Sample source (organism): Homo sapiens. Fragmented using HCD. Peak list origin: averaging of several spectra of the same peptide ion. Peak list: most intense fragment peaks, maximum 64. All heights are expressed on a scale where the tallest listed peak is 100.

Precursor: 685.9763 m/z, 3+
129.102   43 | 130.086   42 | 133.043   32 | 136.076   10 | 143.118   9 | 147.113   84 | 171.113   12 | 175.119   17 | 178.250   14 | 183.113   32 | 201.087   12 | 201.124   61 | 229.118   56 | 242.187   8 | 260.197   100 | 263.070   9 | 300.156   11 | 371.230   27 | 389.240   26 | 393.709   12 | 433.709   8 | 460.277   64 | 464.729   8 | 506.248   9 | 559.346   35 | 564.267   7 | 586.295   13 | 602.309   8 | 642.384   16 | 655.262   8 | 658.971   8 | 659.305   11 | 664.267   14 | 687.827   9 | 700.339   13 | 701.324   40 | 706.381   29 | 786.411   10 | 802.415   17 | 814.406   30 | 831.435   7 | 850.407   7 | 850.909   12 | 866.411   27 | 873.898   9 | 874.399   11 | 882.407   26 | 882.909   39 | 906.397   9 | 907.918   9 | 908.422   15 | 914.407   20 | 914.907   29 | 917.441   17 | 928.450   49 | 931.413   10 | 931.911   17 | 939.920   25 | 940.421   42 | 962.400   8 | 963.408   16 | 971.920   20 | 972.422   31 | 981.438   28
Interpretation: LDNSRDLNM[Oxidation]DC[Carbamidomethyl]M[Oxidation]VAEIK
Probability correct: 99%
Lower-ranked matches: none found
PTMs: oxidation on M9, carbamidomethylation on C11 and oxidation on M12; Molecular formula: C81H138N24O32S3; Explained intensity: 79%; Backbone bonds with an ion: 14 of 16; Residues the ladder does not order: N3-R5
Explained peaks:
260.197	y_2
147.113	y_1
460.277	y_4
201.124	a_2
229.118	b_2
928.450	b_8
129.102	y_1-H2O
130.086	y_1-NH3
940.421	y_16-CH4SO^2 iso1
701.324	b_6
882.909	y_15-CH4SO^2 iso1
559.346	y_5
133.043	imm(C(cam))
972.422	y_16^2 iso1
814.406	b_7
914.907	y_15^2 iso1
706.381	y_6
981.438	y_8
866.411	y_7
371.230	y_3-H2O
389.240	y_3
882.407	y_15-CH4SO^2
939.920	y_16-CH4SO^2
971.920	y_16^2
914.407	y_15^2
802.415	y_7-CH4SO
917.441	y_8-CH4SO
642.384	y_6-CH4SO
586.295	b_5
201.087	int(AE)
171.113	int(VA)
300.156	int(VAE)
786.411	a_7
263.070	int(M[Oxidation]D)
143.118	int(VA-CO)
433.709	y_7^2
464.729	b_8^2
242.187	y_2-H2O